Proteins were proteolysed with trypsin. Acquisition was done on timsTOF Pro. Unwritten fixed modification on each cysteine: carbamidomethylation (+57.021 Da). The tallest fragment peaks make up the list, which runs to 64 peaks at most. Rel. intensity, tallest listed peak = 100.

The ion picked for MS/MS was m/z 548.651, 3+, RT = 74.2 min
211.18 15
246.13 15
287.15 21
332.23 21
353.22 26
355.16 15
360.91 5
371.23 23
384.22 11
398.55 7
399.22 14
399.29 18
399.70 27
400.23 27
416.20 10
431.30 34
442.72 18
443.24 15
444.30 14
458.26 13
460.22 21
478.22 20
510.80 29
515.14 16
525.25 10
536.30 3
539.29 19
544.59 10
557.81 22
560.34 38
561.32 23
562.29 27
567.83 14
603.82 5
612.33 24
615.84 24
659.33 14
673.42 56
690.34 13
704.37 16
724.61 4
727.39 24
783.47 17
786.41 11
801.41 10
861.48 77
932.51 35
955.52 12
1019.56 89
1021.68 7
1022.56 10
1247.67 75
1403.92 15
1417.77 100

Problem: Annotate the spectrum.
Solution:
  332.23 y_3+
  431.30 y_4+
  560.34 y_5+
  673.42 y_6+
  861.48 y_8+
  932.51 y_9+
  1019.56 y_10+
  1247.67 y_12+
  1417.77 y_14+
  783.47 b_8+
  557.81 y_11-H2O++
  399.22 internal-IGLD

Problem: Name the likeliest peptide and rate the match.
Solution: IIGLDISAGMLEVGKK
Probability: 99%

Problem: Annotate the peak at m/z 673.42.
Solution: The ion at m/z 673.42 is y_6+, corresponding to the last 6 residues (LEVGKK), charge 1+.

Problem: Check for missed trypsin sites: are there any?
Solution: No cut occurred after K15, so the count is 1.